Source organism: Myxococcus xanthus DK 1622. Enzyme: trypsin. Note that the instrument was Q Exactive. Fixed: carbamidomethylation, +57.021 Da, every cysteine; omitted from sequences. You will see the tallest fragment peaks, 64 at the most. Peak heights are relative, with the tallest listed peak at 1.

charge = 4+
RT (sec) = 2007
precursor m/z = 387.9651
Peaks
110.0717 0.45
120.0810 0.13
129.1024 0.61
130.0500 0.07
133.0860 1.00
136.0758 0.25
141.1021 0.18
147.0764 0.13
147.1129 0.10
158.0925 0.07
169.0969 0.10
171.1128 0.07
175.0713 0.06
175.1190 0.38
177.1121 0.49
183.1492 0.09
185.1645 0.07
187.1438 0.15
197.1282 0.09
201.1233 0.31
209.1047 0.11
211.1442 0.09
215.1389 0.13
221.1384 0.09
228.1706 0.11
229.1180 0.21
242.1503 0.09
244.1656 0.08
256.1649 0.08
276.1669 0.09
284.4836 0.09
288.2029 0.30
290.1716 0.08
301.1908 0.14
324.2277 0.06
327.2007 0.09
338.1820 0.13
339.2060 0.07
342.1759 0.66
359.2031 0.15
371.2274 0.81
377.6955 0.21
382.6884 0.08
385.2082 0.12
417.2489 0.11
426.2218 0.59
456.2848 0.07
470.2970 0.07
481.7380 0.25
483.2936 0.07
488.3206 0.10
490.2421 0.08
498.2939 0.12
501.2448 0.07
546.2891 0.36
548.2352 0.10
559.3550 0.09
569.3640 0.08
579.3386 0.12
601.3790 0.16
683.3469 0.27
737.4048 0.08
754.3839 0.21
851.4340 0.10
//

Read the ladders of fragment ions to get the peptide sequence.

The precursor at m/z 387.9651 with charge 4+ has a neutral mass of 1547.831 Da.

y ions: C-terminus first, starting mass water plus a proton (19.018):
y1 175.1190: +156.1012 = R
y2 288.2029: +113.0839 = L/I
y3 417.2489: +129.0460 = E
y4 546.2891: +129.0402 = E
y5 683.3469: +137.0578 = H
y6 754.3839: +71.0370 = A
y7 851.4340: +97.0501 = P
The last y ion falls 697.40 short of MH+, which corresponds to residues not identified by this step

b ladder (N-terminus first), start = proton (1.007):
b2 228.1706: +227.1633 = a gap that could be K + V
b4 456.2848: +228.1142 = a gap that could be D + L/I, or E + V
b5 569.3640: +113.0792 = L/I

Joining the ladders at b 569.3640 and y 851.4340: 129.05 = E

The steps fix [227.1633][228.1142]LEPAHEELR, where a mass stands for residues that they leave open. Leu and Ile weigh the same, so both are written L.

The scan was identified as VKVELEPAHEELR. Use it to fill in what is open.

VK weighs 227.163, for the gap of 227.1633.
VE weighs 228.111, for the gap of 228.1142.
The peptide's calculated mass is 1547.831 Da.

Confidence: firm, 99%
Explained peaks:
  110.07 immonium H
  158.09 y1-NH3
  175.12 y1
  211.14 b2-NH3
  228.17 b2
  284.48 y7+++
  288.20 y2
  342.18 y5++
  377.70 y6++
  417.25 y3
  426.22 y7++
  456.28 b4
  470.30 int KVEL
  481.74 y8-H2O++
  546.29 y4
  569.36 b5
  683.35 y5
  754.38 y6
  851.43 y7